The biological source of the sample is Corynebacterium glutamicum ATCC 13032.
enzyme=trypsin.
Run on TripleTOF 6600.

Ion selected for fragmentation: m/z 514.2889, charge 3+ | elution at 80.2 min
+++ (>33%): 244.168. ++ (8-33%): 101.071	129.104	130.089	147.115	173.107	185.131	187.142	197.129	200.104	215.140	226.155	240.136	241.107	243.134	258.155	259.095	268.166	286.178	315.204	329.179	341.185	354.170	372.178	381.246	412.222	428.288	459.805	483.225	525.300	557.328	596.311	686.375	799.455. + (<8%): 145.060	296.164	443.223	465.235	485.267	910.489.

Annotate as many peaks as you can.
147.12 y(1)+ +K
244.17 y(2)+ +P
315.20 y(3)+ +A
428.29 y(4)+ +L
557.33 y(5)+ +E
686.38 y(6)+ +E
799.46 y(7)+ +L
145.06 b(2)+ +GS
329.18 b(4)+ +LA
129.10 y(1)-H2O+
226.16 y(2)-H2O+
910.49 y(8)-NH3+
240.14 b(3)-H2O+
412.22 b(5)-H2O+
525.30 b(6)-H2O+
185.13 int(LA)
197.13 int(TL-H2O)
200.10 int(AQ)
215.14 int(TL)
243.13 int(LE)
259.10 int(EE)
268.17 int(LAT-H2O)
286.18 int(LAT)
354.17 int(LEE-H2O)
372.18 int(LEE)
101.07 imm. Q

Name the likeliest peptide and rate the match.
GSLATLAQLEELAPK (prob. 99%)

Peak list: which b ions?
b2 and b4.

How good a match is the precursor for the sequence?
Calculated m/z: 514.2909; error: -3.9 ppm.